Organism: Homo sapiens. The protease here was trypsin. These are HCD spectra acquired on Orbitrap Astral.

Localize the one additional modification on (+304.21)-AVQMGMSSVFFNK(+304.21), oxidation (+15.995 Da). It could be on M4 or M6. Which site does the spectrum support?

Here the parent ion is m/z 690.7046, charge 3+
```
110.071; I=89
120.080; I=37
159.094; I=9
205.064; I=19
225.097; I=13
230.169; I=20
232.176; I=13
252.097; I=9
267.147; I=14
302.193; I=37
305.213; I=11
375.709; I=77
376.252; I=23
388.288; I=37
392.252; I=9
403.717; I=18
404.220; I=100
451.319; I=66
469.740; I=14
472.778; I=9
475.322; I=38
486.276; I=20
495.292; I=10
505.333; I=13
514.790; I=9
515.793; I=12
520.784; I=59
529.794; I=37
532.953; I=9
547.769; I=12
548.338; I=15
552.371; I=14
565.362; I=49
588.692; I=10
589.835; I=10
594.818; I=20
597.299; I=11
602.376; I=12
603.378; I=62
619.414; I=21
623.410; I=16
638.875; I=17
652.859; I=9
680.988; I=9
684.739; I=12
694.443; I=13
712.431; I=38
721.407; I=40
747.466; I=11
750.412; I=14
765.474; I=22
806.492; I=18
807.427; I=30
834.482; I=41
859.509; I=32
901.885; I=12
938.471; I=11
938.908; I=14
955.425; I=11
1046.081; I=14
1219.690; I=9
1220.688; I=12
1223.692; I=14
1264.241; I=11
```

Looking at b4 at 750.412 and b5 at 807.427, the match is with M4, not with M6. The modification is placed on M4, which gives (+304.21)-AVQM(+15.99)GMSSVFFNK(+304.21).

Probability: 99%
Peak assignments:
| m/z | ion |
|---|---|
| 120.080 | F immonium |
| 305.213 | whole tag |
| 376.252 | b1 |
| 451.319 | y1 |
| 475.322 | b2 |
| 514.790 | y6-NH3^2 |
| 548.338 | y2-NH3 |
| 565.362 | y2 |
| 603.378 | b3 |
| 712.431 | y3 |
| 750.412 | b4 |
| 807.427 | b5 |
| 859.509 | y4 |
| 938.471 | b6 |